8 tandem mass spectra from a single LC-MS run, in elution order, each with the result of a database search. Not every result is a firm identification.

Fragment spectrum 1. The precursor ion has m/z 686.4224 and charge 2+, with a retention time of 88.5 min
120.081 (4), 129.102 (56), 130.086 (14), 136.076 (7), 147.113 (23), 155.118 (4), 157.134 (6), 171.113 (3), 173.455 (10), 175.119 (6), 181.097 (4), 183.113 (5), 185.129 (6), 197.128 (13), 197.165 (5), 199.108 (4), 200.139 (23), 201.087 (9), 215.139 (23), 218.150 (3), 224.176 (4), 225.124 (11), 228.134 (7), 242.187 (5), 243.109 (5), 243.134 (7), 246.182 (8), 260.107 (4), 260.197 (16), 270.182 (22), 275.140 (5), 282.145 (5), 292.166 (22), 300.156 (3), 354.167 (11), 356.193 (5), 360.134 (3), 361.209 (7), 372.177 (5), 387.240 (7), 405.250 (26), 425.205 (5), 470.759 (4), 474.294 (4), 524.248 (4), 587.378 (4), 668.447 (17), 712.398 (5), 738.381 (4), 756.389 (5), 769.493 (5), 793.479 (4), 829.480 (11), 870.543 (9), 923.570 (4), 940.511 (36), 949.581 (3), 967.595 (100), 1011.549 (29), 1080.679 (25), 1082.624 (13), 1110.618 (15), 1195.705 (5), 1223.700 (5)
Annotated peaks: 175.12 is y(1); 668.45 is y(6); 769.49 is y(7); 870.54 is y(8); 967.60 is y(9); 1080.68 is y(10); 292.17 is b(2); 405.25 is b(3); 949.58 is y(9)-H2O; 275.14 is b(2)-NH3; 387.24 is b(3)-H2O; 282.15 is int. PTT-H2O; 300.16 is int. PTT; 136.08 is imm. Y
Potential peptides:
1. YKLPTTPVALLR (99%)
PTMs: none; Intensity explained: 33%

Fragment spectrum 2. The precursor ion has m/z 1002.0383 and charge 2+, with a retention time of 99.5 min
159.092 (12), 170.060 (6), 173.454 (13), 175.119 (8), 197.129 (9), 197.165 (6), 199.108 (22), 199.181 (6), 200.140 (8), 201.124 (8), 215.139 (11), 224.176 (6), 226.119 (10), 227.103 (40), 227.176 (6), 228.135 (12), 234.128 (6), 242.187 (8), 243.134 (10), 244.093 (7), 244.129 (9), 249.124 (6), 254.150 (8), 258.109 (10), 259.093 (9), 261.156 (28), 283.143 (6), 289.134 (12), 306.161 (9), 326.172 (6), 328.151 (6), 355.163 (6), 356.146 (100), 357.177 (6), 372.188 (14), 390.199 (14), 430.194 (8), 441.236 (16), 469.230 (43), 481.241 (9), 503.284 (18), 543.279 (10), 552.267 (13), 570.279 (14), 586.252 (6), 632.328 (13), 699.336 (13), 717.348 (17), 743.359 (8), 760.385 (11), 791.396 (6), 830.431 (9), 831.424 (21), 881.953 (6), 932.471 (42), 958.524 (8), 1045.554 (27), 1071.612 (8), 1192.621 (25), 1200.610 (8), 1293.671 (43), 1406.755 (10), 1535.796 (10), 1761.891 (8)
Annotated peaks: 261.16 is y(2); 390.20 is y(3); 503.28 is y(4); 632.33 is y(5); 760.39 is y(6); 831.42 is y(7); 932.47 is y(8); 1045.55 is y(9); 1192.62 is y(10); 1293.67 is y(11); 1406.76 is y(12); 1535.80 is y(13); 1761.89 is y(15); 242.19 is b(2); 958.52 is b(8); 1071.61 is b(9); 244.13 is y(2)-NH3; 372.19 is y(3)-H2O; 743.36 is y(6)-NH3; 224.18 is b(2)-H2O; 356.15 is int. PEE; 357.18 is int. LEN; 430.19 is int. TAQE; 469.23 is int. LPEE; 570.28 is int. PEEIT; 717.35 is int. PEEITF
Potential peptides:
1. KLPEEITFITAQELENK (99%)
PTMs: none; Intensity explained: 58%

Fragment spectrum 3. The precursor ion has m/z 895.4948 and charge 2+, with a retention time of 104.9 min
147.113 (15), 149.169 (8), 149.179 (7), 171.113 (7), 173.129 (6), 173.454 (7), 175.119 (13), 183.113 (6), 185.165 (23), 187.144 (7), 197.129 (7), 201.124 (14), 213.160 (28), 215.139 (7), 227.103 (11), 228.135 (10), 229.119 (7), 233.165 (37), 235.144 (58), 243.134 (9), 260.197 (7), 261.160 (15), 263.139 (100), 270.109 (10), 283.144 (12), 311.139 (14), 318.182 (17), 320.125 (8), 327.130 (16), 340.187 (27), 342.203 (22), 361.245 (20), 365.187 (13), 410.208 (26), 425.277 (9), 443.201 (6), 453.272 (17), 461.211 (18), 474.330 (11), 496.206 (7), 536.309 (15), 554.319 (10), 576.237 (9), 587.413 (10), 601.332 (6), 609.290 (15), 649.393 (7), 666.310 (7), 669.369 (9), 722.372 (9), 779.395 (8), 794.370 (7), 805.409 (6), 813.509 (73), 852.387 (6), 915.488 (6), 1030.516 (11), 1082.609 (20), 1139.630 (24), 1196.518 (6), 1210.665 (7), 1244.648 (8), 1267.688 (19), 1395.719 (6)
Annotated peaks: 147.11 is y(1); 260.20 is y(2); 361.25 is y(3); 474.33 is y(4); 587.41 is y(5); 813.51 is y(7); 1082.61 is y(10); 1139.63 is y(11); 1210.67 is y(12); 1267.69 is y(13); 263.14 is b(2); 410.21 is b(3); 235.14 is a(2); 171.11 is int. IG; 187.14 is int. IT-CO; 197.13 is int. IT-H2O; 215.14 is int. IT; 227.10 is int. PE; 233.17 is int. FI-CO; 243.13 is int. EL; 261.16 is int. FI; 270.11 is int. PGD; 283.14 is int. YF-CO; 311.14 is int. YF; 318.18 is int. FIG; 327.13 is int. GPGD; 340.19 is int. PEL; 453.27 is int. PELI; 496.21 is int. PGDPE; 554.32 is int. PELIT; 609.29 is int. PGDPEL
Potential peptides:
1. VYFIGAGPGDPELITIK (99%)
PTMs: none; Intensity explained: 66%

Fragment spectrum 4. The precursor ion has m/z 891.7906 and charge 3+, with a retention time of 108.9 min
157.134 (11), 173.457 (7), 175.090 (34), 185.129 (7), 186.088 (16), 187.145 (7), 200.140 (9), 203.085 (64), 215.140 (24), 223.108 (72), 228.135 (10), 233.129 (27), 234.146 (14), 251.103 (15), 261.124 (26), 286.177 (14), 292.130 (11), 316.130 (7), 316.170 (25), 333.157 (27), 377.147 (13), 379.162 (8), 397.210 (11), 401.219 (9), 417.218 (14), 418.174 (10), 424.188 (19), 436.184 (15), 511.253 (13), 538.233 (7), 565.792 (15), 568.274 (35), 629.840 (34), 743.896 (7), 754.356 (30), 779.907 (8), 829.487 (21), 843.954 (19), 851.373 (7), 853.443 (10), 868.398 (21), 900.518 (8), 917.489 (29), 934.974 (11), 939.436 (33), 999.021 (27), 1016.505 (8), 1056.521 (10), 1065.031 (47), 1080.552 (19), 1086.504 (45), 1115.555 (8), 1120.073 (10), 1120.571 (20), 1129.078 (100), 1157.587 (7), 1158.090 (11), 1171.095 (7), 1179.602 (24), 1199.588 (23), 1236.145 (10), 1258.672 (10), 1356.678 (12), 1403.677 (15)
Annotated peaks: 829.49 is y(6); 1258.67 is y(10); 629.84 is y(10)²⁺; 743.90 is y(12)²⁺; 843.95 is y(14)²⁺; 917.49 is y(15)²⁺; 999.02 is y(16)²⁺; 1080.55 is y(17)²⁺; 1129.08 is y(18)²⁺; 1179.60 is y(19)²⁺; 1236.15 is y(20)²⁺; 203.09 is b(2); 316.17 is b(3); 417.22 is b(4); 200.14 is y(3)-NH3²⁺; 1356.68 is y(11)-NH3; 1120.07 is y(18)-H2O²⁺; 1120.57 is y(18)-NH3²⁺; 1171.10 is y(19)-NH3²⁺; 175.09 is a(2); 286.18 is int. AIT; 424.19 is int. PYY
Potential peptides:
1. MAITPYYFSLIDLNSDRC(cam)PIRK (90%)
PTMs: carbamidomethylation on C18; Intensity explained: 42%
Probable co-eluting peptide: SYQGFIFANWGNYSK (2+), giving 234.15 is y(2); 251.10 is b(2); 379.16 is b(3); 397.21 is y(3); 436.18 is b(4); 511.25 is y(4); 568.27 is y(5); 754.36 is y(6); 868.40 is y(7); 939.44 is y(8); 1086.50 is y(9); 1199.59 is y(10); 1403.68 is y(12)

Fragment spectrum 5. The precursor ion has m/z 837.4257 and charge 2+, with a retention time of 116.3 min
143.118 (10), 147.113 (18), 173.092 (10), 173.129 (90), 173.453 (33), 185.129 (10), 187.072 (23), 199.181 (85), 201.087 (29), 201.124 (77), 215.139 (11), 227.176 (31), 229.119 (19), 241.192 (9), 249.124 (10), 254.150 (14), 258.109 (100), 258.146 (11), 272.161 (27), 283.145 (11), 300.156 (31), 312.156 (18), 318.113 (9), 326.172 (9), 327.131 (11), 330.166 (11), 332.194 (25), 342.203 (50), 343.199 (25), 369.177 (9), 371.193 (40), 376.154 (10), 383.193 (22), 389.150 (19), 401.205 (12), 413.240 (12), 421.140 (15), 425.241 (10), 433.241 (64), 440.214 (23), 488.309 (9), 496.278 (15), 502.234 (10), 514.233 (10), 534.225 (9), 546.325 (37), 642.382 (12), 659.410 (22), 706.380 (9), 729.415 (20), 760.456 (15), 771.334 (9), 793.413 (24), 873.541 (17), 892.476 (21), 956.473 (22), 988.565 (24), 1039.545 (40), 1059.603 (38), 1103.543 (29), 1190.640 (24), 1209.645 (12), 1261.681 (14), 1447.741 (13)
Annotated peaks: 147.11 is y(1); 488.31 is y(4); 706.38 is y(6); 793.41 is y(7); 956.47 is y(8); 1103.54 is y(9); 201.12 is b(2); 272.16 is b(3); 401.21 is b(4); 642.38 is y(6)-CH4SO; 729.42 is y(7)-CH4SO; 892.48 is y(8)-CH4SO; 1039.55 is y(9)-CH4SO; 1209.65 is y(11)-CH4SO; 254.15 is b(3)-H2O; 383.19 is b(4)-H2O; 440.21 is b(5)-H2O; 173.13 is a(2); 258.11 is int. AEG; 300.16 is int. EGI; 342.20 is int. DLI; 371.19 is int. IAEG; 376.15 is int. M(ox)DL; 421.14 is int. SAM(ox)D
Potential peptides:
1. SIAEGIFYSAM(ox)DLIK (99%)
PTMs: oxidation on M11; Intensity explained: 48%

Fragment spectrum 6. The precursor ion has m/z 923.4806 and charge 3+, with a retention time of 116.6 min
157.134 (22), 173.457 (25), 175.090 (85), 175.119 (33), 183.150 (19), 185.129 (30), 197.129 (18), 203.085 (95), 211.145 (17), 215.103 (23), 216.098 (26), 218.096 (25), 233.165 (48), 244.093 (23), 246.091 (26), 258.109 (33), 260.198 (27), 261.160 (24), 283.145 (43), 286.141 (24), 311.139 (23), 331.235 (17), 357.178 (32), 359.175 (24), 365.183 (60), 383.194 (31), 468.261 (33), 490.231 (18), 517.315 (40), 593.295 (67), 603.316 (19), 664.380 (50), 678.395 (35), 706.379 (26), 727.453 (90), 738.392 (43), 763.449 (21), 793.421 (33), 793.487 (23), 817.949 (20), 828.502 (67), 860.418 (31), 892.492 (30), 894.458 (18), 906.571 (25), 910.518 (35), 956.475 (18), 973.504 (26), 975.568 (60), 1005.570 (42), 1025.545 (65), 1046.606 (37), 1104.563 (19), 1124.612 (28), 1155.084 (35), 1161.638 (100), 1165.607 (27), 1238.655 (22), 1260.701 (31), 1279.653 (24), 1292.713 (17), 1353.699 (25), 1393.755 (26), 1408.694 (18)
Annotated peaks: 175.12 is y(1); 678.40 is y(5); 793.42 is y(6); 892.49 is y(7); 1005.57 is y(8); 1165.61 is y(9); 1279.65 is y(10); 1408.69 is y(11)
Potential peptides:
1. ILIGKMHKFYEENC(cam)LVDQIYVR (90%)
PTMs: carbamidomethylation on C14; Intensity explained: 11%

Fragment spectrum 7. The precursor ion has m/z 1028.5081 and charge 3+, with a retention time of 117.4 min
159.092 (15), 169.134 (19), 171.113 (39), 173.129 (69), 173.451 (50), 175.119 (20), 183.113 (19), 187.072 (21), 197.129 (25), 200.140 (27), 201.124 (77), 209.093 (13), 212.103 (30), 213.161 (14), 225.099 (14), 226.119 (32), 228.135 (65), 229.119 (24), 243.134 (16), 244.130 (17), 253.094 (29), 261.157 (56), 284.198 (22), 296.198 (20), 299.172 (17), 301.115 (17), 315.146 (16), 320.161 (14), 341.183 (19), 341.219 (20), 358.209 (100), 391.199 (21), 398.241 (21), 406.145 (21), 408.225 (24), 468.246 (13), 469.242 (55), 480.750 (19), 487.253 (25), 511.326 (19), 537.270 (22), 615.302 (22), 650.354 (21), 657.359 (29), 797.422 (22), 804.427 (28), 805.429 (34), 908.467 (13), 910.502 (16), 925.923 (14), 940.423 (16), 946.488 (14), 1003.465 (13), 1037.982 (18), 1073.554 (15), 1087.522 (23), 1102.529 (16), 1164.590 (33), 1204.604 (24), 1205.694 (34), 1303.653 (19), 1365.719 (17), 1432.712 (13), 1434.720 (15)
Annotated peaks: 261.16 is y(2); 408.23 is y(3); 537.27 is y(4); 650.35 is y(5); 797.42 is y(6); 910.50 is y(7); 1205.69 is y(10); 1365.72 is y(11); 201.12 is b(2); 615.30 is b(6); 1037.98 is b(19)²⁺; 1087.52 is b(20)²⁺; 244.13 is y(2)-NH3; 391.20 is y(3)-NH3; 183.11 is b(2)-H2O; 468.25 is b(5)-H2O; 173.13 is a(2); 296.20 is int. PVV
Potential peptides:
1. SLVDAEIHSQIEGSDHC(cam)PVVLFLEFNK (90%)
PTMs: carbamidomethylation on C17; Intensity explained: 31%

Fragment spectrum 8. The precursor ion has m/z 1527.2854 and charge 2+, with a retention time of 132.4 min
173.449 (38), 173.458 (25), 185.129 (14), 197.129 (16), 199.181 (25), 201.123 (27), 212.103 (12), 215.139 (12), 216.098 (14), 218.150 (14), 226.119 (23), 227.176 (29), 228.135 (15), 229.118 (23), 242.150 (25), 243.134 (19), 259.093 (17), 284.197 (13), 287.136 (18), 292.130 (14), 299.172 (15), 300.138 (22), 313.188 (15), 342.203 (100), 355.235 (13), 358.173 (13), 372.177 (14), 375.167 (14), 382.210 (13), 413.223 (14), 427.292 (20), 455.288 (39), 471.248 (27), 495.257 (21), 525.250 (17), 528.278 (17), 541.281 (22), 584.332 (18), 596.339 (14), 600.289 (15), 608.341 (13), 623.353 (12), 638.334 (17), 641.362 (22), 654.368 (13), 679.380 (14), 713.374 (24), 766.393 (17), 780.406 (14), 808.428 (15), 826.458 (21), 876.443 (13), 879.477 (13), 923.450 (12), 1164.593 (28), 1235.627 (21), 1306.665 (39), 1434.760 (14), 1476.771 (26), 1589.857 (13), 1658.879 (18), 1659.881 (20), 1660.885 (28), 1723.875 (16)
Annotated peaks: 218.15 is y(2); 227.18 is b(2); 342.20 is b(3); 455.29 is b(4); 826.46 is b(7); 201.12 is y(2)-NH3; 495.26 is y(4)-NH3; 780.41 is y(7)-CH4SO; 1658.88 is y(15)-CH4SO; 199.18 is a(2); 427.29 is a(4); 299.17 is int. IAN; 300.14 is int. PMA; 313.19 is int. AIQ; 355.24 is int. IQI; 372.18 is int. IEE; 413.22 is int. PMAI; 471.25 is int. DLIE; 525.25 is int. PQPMA; 541.28 is int. PMAIQ; 638.33 is int. PQPMAI; 654.37 is int. PMAIQI; 1659.88 is y(15)-CH4SO isotope; 1660.89 is y(15)-CH4SO 2nd isotope
Potential peptides:
1. LLDLIEEYQTIPQPMAIQIANM(ox)FFAK (30%)
2. LLDLIEEYQTIPQPM(ox)AIQIANMFFAK (30%)
3. something else (40%)
Same sequence; the site is what is uncertain.

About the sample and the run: Organism of origin: Fusobacterium nucleatum subsp. nucleatum ATCC 23726. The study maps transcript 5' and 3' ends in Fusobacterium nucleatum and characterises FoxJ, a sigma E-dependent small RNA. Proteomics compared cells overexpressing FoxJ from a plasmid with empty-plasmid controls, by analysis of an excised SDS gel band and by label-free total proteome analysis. Experimental condition: strain: ATCC 23726; material: cells; genome: NZ_CP028109.1. The sample was digested using trypsin. MS2 spectra: HCD, acquired on Orbitrap Fusion.